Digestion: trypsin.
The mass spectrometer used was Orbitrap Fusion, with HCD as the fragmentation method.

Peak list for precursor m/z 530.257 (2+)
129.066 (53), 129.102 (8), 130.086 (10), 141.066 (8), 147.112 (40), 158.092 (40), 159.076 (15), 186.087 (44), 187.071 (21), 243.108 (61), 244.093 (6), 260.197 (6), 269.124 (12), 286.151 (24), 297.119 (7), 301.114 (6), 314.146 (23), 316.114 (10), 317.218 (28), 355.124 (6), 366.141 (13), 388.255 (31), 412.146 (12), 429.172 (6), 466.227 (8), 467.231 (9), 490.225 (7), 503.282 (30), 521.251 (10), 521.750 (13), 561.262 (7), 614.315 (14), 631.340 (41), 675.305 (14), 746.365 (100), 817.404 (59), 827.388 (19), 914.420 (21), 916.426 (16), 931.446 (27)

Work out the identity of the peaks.
129.066,b2
129.102,y1-H2O
130.086,y1-NH3
147.112,y1
158.092,AN-CO internal
159.076,AD-CO internal
186.087,AN internal
187.071,AD internal
243.108,b3
244.093,DQ internal
260.197,y2
286.151,a4
297.119,b4-NH3
301.114,NAD internal
314.146,b4
317.218,y3
388.255,y4
412.146,b5-NH3
429.172,b5
466.227,y9 2+
503.282,y5
521.251,prec-H2O 2+
521.750,prec-H2O 2+ M+1
614.315,y6-NH3
631.340,y6
746.365,y7
817.404,y8
914.420,y9-NH3
931.446,y9

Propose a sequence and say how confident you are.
{"GANADQDAGIK": "99%"}

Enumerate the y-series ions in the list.
y1, y2, y3, y4, y5, y6, y7, y8 and y9.

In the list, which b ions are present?
b2, b3, b4 and b5.

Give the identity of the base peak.
m/z 746.365 is assigned as y7, that is, the last 7 residues (DQDAGIK), charge 1+.